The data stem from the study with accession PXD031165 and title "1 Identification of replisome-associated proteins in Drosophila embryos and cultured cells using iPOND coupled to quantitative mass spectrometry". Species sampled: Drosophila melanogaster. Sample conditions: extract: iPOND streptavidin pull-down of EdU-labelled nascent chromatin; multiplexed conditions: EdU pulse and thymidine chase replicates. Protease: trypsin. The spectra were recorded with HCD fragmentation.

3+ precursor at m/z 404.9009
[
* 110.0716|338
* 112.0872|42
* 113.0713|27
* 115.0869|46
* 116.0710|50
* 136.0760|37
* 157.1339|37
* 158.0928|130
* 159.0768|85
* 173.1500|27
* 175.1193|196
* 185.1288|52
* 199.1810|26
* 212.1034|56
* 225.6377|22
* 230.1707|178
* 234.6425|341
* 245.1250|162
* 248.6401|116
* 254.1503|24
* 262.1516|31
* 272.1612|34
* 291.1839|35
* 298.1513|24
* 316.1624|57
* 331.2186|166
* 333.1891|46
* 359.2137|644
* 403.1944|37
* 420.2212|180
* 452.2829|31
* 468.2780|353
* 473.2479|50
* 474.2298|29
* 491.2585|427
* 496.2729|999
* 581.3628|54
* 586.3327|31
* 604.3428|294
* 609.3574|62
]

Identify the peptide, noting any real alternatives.
(tmt)-EHILASASR
ID confidence: 99%

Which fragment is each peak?
Imm-H 110.0716
Imm-R-NH3 112.0872
internal LA-CO 157.1339
y1-NH3 158.0928
internal AS 159.0768
y1 175.1193
internal LA 185.1288
cleaved tag 230.1707
y2-NH3 245.1250
b2++ 248.6401
internal LAS-H2O 254.1503
y2 262.1516
internal LAS 272.1612
y3-NH3 316.1624
a1 331.2186
y3 333.1891
b1 359.2137
y4-NH3 403.1944
y4 420.2212
a2 468.2780
y5-H2O 473.2479
y5-NH3 474.2298
y5 491.2585
b2 496.2729
a3 581.3628
y6-H2O 586.3327
y6 604.3428
b3 609.3574

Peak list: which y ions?
y1, y2, y3, y4, y5 and y6.

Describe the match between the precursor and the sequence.
-1.4 ppm, based on a calculated m/z of 404.9015.

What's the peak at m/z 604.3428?
Identity of m/z 604.3428: y6 - the last 6 residues (LASASR), charge 1+.